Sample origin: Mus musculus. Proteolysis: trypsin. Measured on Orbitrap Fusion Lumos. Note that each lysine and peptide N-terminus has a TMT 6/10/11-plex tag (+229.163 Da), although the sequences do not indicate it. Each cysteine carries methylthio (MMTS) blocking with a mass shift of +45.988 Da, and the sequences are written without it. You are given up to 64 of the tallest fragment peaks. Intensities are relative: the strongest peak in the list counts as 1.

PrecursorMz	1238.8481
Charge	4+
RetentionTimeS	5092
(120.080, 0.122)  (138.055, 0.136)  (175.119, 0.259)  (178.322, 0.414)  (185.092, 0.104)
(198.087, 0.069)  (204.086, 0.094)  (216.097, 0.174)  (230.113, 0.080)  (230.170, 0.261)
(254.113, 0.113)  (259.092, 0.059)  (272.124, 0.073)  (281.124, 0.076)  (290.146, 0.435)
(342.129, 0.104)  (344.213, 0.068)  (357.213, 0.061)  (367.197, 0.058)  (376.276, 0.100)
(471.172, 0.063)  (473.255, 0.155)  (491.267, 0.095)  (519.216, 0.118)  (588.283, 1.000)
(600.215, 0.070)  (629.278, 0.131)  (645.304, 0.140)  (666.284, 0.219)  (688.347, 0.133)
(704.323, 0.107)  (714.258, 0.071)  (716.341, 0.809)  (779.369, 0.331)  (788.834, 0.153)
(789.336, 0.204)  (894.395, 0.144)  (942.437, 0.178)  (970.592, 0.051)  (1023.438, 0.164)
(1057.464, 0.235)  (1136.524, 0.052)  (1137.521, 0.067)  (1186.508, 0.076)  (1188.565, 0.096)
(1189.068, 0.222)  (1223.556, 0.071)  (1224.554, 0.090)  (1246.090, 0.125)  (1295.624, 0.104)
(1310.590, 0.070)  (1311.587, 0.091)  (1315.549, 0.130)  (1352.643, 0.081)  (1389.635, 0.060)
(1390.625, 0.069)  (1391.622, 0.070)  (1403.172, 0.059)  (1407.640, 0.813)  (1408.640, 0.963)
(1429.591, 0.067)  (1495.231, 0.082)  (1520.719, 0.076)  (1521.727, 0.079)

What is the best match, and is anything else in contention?
NEN[+0.9840]GAPEDEENFEEAIKNVNTALNTTQIPSSIEDIFNDDR
Confidence: secure

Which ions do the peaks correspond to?
175.119 y1
290.146 y2
519.216 y4
666.284 y5
779.369 y6
894.395 y7
1023.438 y8
1136.524 y9
1223.556 y10
1310.590 y11
1407.640 y12
704.323 y12^2+
1520.719 y13
344.213 b1
473.255 b2
588.283 b3
645.304 b4
716.341 b5
942.437 b7
1057.464 b8
1186.508 b9
1315.549 b10
1429.591 b11
1188.565 b17^2+
1389.635 y12-H2O
688.347 a5
185.092 internal-PS
198.087 internal-NT-H2O
216.097 internal-NT
230.113 internal-TQ
254.113 internal-PSS-H2O
259.092 internal-EE
272.124 internal-PSS
342.129 internal-PED
471.172 internal-PEDE
600.215 internal-PEDEE
629.278 internal-PSSIED
714.258 internal-PEDEEN
120.080 F immonium
230.170 whole tag
1137.521 y9 iso1
1189.068 b17^2+ iso1
1224.554 y10 iso1
1311.587 y11 iso1
1408.640 y12 iso1
1521.727 y13 iso1

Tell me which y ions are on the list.
y1, y2, y4, y5, y6, y7, y8, y9, y10, y11, y12 and y13.

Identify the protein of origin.
NEDD8-activating enzyme E1 regulatory subunit (Nae1, Q8VBW6), residues 254 to 293.

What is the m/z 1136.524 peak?
m/z 1136.524 is labelled y9, which refers to the last 9 residues (IEDIFNDDR), charge 1+.